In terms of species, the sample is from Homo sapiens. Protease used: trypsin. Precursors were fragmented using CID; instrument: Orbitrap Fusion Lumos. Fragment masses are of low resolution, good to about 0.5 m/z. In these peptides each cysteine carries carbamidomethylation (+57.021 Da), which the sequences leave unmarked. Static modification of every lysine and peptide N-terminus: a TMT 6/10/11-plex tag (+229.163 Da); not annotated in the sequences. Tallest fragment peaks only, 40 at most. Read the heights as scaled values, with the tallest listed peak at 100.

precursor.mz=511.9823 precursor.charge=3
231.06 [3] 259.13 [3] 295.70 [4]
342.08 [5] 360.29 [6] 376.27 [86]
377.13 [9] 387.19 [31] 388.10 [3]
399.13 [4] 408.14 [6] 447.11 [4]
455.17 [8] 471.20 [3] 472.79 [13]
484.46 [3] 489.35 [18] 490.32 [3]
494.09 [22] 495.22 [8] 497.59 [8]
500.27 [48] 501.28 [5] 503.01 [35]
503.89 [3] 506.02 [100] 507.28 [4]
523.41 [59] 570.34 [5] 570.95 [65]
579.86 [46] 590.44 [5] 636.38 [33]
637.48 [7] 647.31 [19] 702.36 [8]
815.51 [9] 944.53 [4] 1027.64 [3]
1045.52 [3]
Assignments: y1 +K (376.27), y2 +L (489.35), y3 +T (590.44), y3^2 (295.70), y4^2 +E (360.29), b4 (702.36), b5 +I (815.51), b6 +E (944.53), b6^2 (472.79), b7 +T (1045.52), b7^2 (523.41), b8^2 +L (579.86), b7-H2O (1027.64), b8-H2O^2 (570.95), precursor-H2O^3 (506.02), y1+i (377.13), y2+i (490.32)
Top candidate: LLDMIETLK, 99%
Mods: only the fixed ones
Molecular formula: C64[13C]8H126N12[15N]2O19S
Precursor error: -0.2 ppm
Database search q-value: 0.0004
Protein: Phosphatidylcholine:ceramide cholinephosphotransferase 1 (SGMS1, Q86VZ5)
Order not shown by the fragments: L1-M4